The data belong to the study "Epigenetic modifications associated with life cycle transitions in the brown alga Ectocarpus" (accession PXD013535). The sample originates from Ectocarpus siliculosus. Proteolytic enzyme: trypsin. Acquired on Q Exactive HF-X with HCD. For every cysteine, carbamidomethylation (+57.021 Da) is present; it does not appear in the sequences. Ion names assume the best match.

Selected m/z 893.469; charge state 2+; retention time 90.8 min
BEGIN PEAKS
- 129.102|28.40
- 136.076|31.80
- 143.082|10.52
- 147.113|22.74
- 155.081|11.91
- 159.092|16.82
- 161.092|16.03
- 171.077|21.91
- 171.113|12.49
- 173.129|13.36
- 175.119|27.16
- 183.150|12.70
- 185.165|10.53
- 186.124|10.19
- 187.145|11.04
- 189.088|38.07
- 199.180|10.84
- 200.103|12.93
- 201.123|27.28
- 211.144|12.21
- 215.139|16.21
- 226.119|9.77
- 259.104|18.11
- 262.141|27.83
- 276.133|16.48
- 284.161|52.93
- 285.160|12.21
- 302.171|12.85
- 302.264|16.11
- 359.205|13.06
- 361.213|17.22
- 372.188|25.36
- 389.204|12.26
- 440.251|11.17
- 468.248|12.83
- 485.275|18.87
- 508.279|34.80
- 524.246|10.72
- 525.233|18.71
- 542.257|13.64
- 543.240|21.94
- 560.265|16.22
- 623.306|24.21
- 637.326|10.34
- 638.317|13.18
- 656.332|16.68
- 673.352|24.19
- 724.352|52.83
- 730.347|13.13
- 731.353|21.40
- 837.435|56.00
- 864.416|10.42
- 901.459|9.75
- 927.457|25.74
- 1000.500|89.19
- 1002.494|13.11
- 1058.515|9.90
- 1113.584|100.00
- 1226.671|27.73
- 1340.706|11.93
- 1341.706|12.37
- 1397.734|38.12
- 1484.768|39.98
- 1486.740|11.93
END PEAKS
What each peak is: y(1)-H2O 129.102, imm. Y 136.076, y(1) 147.113, a(2) 161.092, b(2)-H2O 171.077, internal-LS-CO 173.129, internal-TL-CO 187.145, b(2) 189.088, internal-LS 201.123, internal-TL 215.139, internal-SGN 259.104, y(2) 262.141, b(3)-H2O 284.161, b(3) 302.171, y(3) 361.213, internal-LSGN 372.188, b(4) 389.204, y(4) 508.279, b(6)-H2O 542.257, b(6)-NH3 543.240, b(6) 560.265, y(5) 623.306, b(7)-NH3 656.332, b(7) 673.352, y(6) 724.352, y(7) 837.435, y(8) 1000.500, y(9) 1113.584, y(10) 1226.671, y(11) 1340.706, y(11) M+1 1341.706, y(12) 1397.734, y(13) 1484.768
Best match: STLSGNILYLTDFVDK
ID confidence: 0.99
Calculated mass: 1784.9196 Da | Matched intensity: 69% | Bonds covered: 14 of 15 | Order not fixed by the main ion series: S1-T2